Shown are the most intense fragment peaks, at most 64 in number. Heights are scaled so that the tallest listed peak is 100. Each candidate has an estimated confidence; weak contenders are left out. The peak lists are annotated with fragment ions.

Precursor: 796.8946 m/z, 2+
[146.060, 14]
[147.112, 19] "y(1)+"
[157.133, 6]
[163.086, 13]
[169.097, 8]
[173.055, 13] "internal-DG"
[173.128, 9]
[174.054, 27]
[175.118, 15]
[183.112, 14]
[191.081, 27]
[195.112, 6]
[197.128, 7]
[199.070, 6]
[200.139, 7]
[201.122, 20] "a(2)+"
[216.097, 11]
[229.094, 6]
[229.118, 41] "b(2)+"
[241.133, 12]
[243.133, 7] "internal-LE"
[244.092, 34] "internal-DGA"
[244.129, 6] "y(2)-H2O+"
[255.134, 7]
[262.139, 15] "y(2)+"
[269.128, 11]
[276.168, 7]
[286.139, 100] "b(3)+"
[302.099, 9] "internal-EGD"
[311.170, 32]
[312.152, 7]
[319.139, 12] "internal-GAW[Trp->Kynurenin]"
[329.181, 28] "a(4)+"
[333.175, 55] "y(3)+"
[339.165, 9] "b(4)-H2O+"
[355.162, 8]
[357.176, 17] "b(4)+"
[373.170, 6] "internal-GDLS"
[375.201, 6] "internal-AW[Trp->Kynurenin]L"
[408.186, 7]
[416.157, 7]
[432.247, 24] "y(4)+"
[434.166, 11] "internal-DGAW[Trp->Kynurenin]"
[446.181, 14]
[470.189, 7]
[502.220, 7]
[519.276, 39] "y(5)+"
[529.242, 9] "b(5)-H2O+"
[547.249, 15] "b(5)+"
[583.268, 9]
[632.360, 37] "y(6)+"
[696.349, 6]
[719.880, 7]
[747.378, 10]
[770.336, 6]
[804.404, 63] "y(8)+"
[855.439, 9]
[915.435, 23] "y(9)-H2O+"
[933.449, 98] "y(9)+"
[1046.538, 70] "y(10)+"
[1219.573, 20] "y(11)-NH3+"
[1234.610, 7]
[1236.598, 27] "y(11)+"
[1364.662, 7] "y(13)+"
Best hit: LDGAW[Trp->Kynurenin]LEGDLSVADK 90%
Elemental formula: C69H109N17O26 | Calculated monoisotopic mass: 1591.7730 Da | Bond coverage: 12 of 14 | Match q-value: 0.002 | From protein: Protein AHNAK2 (AHNAK2, Q8IVF2) | Residues: 2460-2474 | Organism: Homo sapiens | Observed mass: 1591.775 Da | Order taken from the database: L1-D2, G8-D9

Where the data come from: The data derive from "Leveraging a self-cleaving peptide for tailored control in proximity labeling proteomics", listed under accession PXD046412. Derived from Homo sapiens. Sample details: material: cells; extract: streptavidin pull-down of biotinylated proteins. The protein sample was treated with trypsin for digestion. For these measurements the instrument was Q Exactive HF. Fragment m/z values are singly charged equivalents where a charge could be assigned, and as recorded otherwise.